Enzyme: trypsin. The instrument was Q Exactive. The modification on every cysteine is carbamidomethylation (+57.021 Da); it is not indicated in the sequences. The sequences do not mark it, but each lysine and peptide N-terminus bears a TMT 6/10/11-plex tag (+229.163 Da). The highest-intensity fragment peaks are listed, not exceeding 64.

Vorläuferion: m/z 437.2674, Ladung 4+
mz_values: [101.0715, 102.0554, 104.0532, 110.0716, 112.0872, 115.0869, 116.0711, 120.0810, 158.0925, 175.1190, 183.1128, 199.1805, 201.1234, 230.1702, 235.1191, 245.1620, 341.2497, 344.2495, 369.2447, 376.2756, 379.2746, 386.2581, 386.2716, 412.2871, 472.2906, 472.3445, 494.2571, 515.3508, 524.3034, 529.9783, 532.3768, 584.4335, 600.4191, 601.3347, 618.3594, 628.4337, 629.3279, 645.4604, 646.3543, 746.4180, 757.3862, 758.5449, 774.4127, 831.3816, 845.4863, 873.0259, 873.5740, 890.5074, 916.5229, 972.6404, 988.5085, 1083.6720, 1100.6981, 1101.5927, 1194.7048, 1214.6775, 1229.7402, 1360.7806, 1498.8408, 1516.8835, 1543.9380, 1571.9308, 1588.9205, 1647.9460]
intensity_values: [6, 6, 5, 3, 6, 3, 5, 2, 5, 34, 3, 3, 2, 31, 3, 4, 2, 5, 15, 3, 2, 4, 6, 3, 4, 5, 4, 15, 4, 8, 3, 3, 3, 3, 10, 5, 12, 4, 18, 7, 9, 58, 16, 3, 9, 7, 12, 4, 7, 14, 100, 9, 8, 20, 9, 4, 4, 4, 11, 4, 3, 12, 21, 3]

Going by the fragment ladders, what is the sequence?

Given a precursor m/z of 437.2674 and a charge of 4+, the neutral mass equals 1745.040 Da.

y fragments, read from the C-terminus, starting with one water and one proton (19.018):
y1 175.1190: +156.1012 = R
y2 532.3768: +357.2578 = K(+229.16)
y3 645.4604: +113.0836 = L/I
y4 758.5449: +113.0845 = L/I
y5 873.5740: +115.0291 = D
y6 972.6404: +99.0664 = V
y7 1100.6981: +128.0577 = Q
y8 1229.7402: +129.0421 = E
y9 1360.7806: +131.0404 = M
The gap from the last y ion to the whole peptide (MH+) is 385.27, which corresponds to R with the terminal +229.16

Reading the b ions from the N-terminus, with a proton (1.007) as the start:
b1 386.2716: +385.2643 = R with the terminal +229.16
b3 646.3543: +260.0827 = a gap consistent with E + M
b4 774.4127: +128.0584 = Q
b6 988.5085: +214.0958 = a gap consistent with D + V
b7 1101.5927: +113.0842 = L/I
b8 1214.6775: +113.0848 = L/I
b9 1571.9308: +357.2533 = K(+229.16)
Delta mass, final b ion to full peptide (MH+ minus water): 156.11 = R

Match = RMEQVDLIKR, mass (calc.) = 1745.039 Da. The steps do not tell L from I, so the letters chosen there are not shown by the ladders.

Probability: 0.99
Fragment annotation: y1 175.1190; y2 532.3768; y3 645.4604; y4 758.5449; y5 873.5740; y6 972.6404; y7 1100.6981; y8 1229.7402; y9 1360.7806; b1 386.2716; b3 646.3543; b4 774.4127; b6 988.5085; b7 1101.5927; b8 1214.6775; b9 1571.9308; y1-NH3 158.0925; y2-NH3 515.3508; y3-NH3 628.4337; y7-NH3 1083.6720; b3-NH3 629.3279; b4-NH3 757.3862; a3 618.3594; a4 746.4180; a9 1543.9380; int. LIK 584.4335; Imm-Q 101.0715; Imm-E 102.0554; Imm-M 104.0532; Imm-R-NH3 112.0872; tag ion 230.1702